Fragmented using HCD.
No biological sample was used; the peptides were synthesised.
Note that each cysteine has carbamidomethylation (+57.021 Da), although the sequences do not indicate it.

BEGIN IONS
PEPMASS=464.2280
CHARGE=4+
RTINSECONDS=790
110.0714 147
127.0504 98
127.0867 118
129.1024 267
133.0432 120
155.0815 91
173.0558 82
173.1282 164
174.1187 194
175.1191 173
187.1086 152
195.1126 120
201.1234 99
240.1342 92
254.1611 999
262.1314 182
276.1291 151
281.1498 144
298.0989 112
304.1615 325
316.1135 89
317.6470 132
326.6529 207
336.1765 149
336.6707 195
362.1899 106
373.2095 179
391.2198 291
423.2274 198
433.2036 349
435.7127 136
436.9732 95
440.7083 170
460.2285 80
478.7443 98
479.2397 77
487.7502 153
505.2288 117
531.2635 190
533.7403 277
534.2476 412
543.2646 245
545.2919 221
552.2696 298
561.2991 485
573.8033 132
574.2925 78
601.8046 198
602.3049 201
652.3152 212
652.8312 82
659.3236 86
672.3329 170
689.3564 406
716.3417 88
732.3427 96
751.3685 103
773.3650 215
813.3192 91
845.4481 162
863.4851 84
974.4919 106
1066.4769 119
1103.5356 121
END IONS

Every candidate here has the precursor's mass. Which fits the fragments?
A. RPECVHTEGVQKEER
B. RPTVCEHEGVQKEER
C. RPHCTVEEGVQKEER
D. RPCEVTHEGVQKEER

C fits best. Matches among the b and y ions: 16 for A, 16 for B, 24 for C and 16 for D.

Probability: 99%
Peaks accounted for:
175.1191	y1
304.1615	y2
433.2036	y3
561.2991	y4
281.1498	y4²⁺
689.3564	y5
845.4481	y7
423.2274	y7²⁺
974.4919	y8
487.7502	y8²⁺
1103.5356	y9
552.2696	y9²⁺
601.8046	y10²⁺
732.3427	y12²⁺
534.2476	y13³⁺
254.1611	b2
391.2198	b3
276.1291	b4²⁺
326.6529	b5²⁺
751.3685	b6
440.7083	b7²⁺
505.2288	b8²⁺
1066.4769	b9
533.7403	b9²⁺
672.3329	y5-NH3
336.1765	y5-H2O²⁺
336.6707	y5-NH3²⁺
478.7443	y8-H2O²⁺
479.2397	y8-NH3²⁺
543.2646	y9-H2O²⁺
373.2095	b3-H2O
187.1086	b3-H2O²⁺
317.6470	b5-H2O²⁺
173.1282	internal-TV-CO
201.1234	internal-TV
298.0989	internal-HC
316.1135	internal-EEG
110.0714	immonium H
133.0432	immonium C(cam)
602.3049	y10²⁺+i